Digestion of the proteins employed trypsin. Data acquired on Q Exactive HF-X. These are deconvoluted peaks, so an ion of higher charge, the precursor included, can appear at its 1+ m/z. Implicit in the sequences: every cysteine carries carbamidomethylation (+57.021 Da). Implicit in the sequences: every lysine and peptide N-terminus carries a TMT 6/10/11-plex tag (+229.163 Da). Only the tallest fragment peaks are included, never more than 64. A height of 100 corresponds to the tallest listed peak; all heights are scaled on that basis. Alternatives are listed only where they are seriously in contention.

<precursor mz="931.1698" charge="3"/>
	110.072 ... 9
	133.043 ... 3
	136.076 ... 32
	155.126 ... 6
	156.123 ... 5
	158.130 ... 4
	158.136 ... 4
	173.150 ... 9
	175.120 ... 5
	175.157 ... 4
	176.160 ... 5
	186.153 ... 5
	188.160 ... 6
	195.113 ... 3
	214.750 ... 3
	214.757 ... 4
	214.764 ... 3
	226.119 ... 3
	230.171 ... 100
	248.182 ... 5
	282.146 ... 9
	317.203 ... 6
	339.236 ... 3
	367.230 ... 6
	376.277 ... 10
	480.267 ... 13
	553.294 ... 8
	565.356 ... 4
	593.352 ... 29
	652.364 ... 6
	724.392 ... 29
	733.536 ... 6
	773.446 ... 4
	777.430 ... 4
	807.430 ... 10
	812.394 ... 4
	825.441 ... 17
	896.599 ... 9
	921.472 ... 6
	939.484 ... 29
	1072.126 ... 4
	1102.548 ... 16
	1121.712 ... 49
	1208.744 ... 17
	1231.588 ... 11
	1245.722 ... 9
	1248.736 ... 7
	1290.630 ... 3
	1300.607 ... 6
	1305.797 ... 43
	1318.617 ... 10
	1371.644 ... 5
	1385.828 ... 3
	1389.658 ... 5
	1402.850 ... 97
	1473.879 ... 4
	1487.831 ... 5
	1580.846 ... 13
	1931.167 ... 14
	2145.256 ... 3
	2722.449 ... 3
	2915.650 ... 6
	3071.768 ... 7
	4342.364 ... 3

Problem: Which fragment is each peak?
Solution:
- immonium Y, 136.076
- internal PP, 195.113
- internal PQ, 226.119
- intact tag, 230.171
- internal PPS, 282.146
- b_1, 317.203
- y_1, 376.277
- b_2, 480.267
- a_3, 565.356
- b_3, 593.352
- b_4, 724.392
- y_2, 733.536
- b_5-H2O, 807.430
- b_5, 825.441
- y_3, 896.599
- b_6-H2O, 921.472
- b_6, 939.484
- b_7, 1102.548
- y_5, 1121.712
- y_6, 1208.744
- b_8, 1231.588
- a_9, 1290.630
- b_9-H2O, 1300.607
- y_7, 1305.797
- b_9, 1318.617
- b_10-H2O, 1371.644
- y_8-NH3, 1385.828
- b_10, 1389.658
- y_8, 1402.850
- y_9, 1473.879

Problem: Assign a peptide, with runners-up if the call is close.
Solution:
1. SYLMTNYESAPPSPQYKK	99%

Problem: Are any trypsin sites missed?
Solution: Yes, 1; the enzyme did not cut after K17.

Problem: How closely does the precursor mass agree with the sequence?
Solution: By calculation the m/z is 931.1696, which means an error of +0.2 ppm.